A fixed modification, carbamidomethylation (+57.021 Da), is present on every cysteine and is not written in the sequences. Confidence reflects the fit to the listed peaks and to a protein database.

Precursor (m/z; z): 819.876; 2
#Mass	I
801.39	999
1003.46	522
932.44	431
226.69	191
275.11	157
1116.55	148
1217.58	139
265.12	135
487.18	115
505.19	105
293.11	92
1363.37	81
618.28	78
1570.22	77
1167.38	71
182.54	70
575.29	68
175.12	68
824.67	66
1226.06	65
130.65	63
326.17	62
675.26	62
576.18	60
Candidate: EYETLAMPEGSQAGR 0.99
Mods: none | Backbone bonds with an ion: 7 of 14 | Protein: Transcription termination factor 1 (TTF1, Q15361) | Protein positions: 230-244
Identified fragments:
- y(8), 801.39
- y(10), 1003.46
- y(9), 932.44
- b(2)-18, 275.11
- y(11), 1116.55
- a(2), 265.12
- b(4)-18, 505.19
- b(2), 293.11
- b(5)-18, 618.28
- y(6), 575.29
- y(1), 175.12

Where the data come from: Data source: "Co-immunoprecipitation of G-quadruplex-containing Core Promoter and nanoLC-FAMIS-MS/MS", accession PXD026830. Sample: Homo sapiens. The sample: strain: HEK293T; material: nuclear extract; extract: pull-down with biotinylated G4-containing core promoter DNA; treatment: vehicle (DMSO). Digestion of the proteins employed trypsin. MS/MS on Orbitrap Exploris 480, fragmentation by HCD.